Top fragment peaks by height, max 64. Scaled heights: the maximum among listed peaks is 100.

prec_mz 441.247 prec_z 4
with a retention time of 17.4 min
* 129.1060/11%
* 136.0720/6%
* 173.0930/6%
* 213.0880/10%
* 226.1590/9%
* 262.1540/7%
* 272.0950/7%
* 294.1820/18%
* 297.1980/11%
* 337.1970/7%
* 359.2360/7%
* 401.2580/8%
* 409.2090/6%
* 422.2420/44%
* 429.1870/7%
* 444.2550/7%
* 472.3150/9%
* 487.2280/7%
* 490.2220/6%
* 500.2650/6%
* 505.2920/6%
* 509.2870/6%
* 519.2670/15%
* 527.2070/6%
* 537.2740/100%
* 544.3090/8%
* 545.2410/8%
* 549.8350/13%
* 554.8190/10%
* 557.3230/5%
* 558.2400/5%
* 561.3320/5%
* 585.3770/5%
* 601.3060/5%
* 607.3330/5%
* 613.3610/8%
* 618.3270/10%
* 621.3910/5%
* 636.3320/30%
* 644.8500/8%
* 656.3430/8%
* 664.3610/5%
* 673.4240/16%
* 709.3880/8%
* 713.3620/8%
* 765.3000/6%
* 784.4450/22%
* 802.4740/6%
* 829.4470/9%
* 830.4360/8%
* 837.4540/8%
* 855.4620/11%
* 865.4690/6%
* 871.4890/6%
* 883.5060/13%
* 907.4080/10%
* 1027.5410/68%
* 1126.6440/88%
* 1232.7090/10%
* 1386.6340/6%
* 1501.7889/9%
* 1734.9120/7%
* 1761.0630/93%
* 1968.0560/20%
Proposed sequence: KPAPDFKATAVVDGAFK (high, 99%)
Modifications: none
Chemical formula: C82H128N20O23
Cleavages seen: 11 of 16
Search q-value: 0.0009
Protein match: Peroxiredoxin-2 (PRDX2, P32119)
Protein positions: 10-26
Observed mass: 1760.959 Da
Order taken from the database: K1-P2, P4-D5, T9-A10, G14-A15, F16-K17
Fragment ions: 537.2740 y5, 1126.6440 b11, 1027.5410 b10, 422.2420 y4, 636.3320 y6, 784.4450 b7, 294.1820 y2, 519.2670 y5-H2O, 297.1980 b3, 855.4620 b8, 129.1060 y1-H2O, 618.3270 y6-H2O, 554.8190 b11-H2O^2, 213.0880 internal PD, 226.1590 b2, 837.4540 b8-H2O, 656.3430 b6, 613.3610 b12^2, 262.1540 b7^3, 173.0930 internal AT, 509.2870 b5, 505.2920 b10-H2O^2

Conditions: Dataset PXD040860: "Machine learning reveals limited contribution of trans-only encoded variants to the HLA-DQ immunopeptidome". Derived from Homo sapiens. Recorded for this sample: run type: fraction series; strain: IHW09063; material: HLA-homozygous B lymphoblastoid cells; medium: RPMI with 15% fetal bovine serum and sodium pyruvate; extract: HLA-DQ-bound peptides (SPVL3 antibody affinity eluate); fraction: RP-HPLC fraction 20. The experiment did not involve protease digestion of the sample. Tandem mass spectra were obtained on TripleTOF 5600.